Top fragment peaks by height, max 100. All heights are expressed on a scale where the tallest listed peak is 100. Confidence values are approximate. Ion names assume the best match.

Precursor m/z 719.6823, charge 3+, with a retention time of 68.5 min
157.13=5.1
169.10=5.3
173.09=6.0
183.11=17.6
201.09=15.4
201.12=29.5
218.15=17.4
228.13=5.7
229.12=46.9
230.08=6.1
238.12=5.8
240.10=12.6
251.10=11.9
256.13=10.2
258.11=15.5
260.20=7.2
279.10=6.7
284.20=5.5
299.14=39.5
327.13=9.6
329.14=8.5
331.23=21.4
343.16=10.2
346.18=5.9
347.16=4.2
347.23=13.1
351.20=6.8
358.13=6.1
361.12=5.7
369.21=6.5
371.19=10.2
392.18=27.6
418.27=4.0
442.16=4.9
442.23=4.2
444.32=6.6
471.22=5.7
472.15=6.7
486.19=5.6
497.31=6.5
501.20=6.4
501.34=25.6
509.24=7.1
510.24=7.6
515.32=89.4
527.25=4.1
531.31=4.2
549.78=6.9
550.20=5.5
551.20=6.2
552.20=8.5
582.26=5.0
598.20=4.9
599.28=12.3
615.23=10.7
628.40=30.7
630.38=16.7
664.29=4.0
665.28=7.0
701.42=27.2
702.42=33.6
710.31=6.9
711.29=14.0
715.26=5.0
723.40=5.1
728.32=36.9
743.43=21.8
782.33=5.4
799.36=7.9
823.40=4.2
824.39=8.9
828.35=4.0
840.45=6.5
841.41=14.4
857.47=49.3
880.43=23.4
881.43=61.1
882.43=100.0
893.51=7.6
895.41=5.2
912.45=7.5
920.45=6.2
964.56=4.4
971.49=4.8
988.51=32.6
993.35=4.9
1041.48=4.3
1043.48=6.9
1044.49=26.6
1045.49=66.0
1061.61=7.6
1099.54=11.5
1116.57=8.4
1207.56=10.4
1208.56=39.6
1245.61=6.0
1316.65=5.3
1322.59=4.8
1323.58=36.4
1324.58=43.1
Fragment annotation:
- 201.12: y4-NH3 2+
- 228.13: b2
- 238.12: internal PAS-H2O
- 256.13: internal PAS
- 260.20: y2
- 329.14: internal AEQ
- 343.16: b3
- 347.23: y3
- 358.13: internal NDQ
- 361.12: internal MND
- 369.21: internal LPAS
- 371.19: internal QEI
- 418.27: y4
- 442.23: internal QEIA
- 471.22: b4
- 486.19: internal NDQQ
- 497.31: y5-H2O
- 515.32: y5
- 549.78: y10-H2O 2+
- 582.26: b5-NH3
- 599.28: b5
- 628.40: y6
- 710.31: b6-H2O
- 711.29: b6-NH3
- 728.32: b6
- 743.43: y7
- 823.40: b7-H2O
- 824.39: b7-NH3
- 840.45: y8-NH3
- 841.41: b7
- 857.47: y8
- 895.41: b8-NH3
- 912.45: b8
- 971.49: y9-NH3
- 988.51: y9
- 1041.48: b9
- 1099.54: y10-NH3
- 1116.57: y10
- 1245.61: y11
- 1316.65: y12
Sequence: INDQQEIAEQMNDLPASLK [90%]
Theoretical neutral mass: 2156.0419 Da
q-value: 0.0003
Source protein: ATP synthase subunit alpha (atpA_1, D8DY97)
Location: 236-254
Protein's organism: Segatella baroniae
Residues the ladder does not order: I1-N2, L18-K19

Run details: The analysed material came from Segatella baroniae B14. The digesting enzyme was trypsin. Fragment spectra were generated by HCD and measured on Q Exactive HF.